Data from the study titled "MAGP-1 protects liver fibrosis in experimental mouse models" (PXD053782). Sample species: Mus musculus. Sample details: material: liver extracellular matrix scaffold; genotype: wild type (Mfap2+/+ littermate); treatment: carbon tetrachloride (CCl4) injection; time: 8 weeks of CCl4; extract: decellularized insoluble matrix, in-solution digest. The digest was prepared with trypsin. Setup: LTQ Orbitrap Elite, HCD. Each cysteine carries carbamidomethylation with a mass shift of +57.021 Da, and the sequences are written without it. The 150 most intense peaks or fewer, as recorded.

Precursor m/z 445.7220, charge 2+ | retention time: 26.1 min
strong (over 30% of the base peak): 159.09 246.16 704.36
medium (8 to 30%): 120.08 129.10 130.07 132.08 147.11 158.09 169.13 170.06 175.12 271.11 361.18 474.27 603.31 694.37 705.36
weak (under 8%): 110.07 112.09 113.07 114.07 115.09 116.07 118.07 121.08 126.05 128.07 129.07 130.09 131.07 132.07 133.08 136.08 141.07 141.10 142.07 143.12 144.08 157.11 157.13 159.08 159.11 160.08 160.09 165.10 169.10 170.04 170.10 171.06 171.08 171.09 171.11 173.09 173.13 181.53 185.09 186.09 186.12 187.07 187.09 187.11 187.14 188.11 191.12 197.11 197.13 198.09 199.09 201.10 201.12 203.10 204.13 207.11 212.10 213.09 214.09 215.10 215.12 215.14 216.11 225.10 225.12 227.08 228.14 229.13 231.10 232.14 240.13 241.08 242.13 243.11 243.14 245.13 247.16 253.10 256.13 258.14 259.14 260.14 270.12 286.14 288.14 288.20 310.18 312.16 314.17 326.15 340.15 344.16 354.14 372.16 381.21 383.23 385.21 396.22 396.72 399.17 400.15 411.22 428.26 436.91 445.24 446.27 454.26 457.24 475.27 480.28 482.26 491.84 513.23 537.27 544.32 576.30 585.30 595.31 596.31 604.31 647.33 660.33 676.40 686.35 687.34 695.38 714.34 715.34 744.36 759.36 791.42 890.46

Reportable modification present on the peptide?
None.

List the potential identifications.
#1 WTELDAR | 0.99

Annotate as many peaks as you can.
175.12 = y1 | 246.16 = y2 | 361.18 = y3 | 474.27 = y4 | 603.31 = y5 | 704.36 = y6 | 288.14 = b2 | 157.11 = y1-H2O | 158.09 = y1-NH3 | 229.13 = y2-NH3 | 344.16 = y3-NH3 | 457.24 = y4-NH3 | 585.30 = y5-H2O | 686.35 = y6-H2O | 270.12 = b2-H2O | 399.17 = b3-H2O | 260.14 = a2 | 187.07 = internal DA | 203.10 = internal TE-CO | 213.09 = internal TE-H2O | 231.10 = internal TE | 112.09 = imm. R-NH3 | 159.09 = imm. W | 160.09 = imm. W 13C | 247.16 = y2 13C | 475.27 = y4 13C | 604.31 = y5 13C | 705.36 = y6 13C
Apparently also in the isolation window: VPVDVAYK, charge 2, m/z 445.75; its peaks: 147.11 = y1 | 197.13 = b2 | 310.18 = y2 | 381.21 = y3 | 411.22 = b4 | 480.28 = y4 | 595.31 = y5 | 694.37 = y6 | 791.42 = y7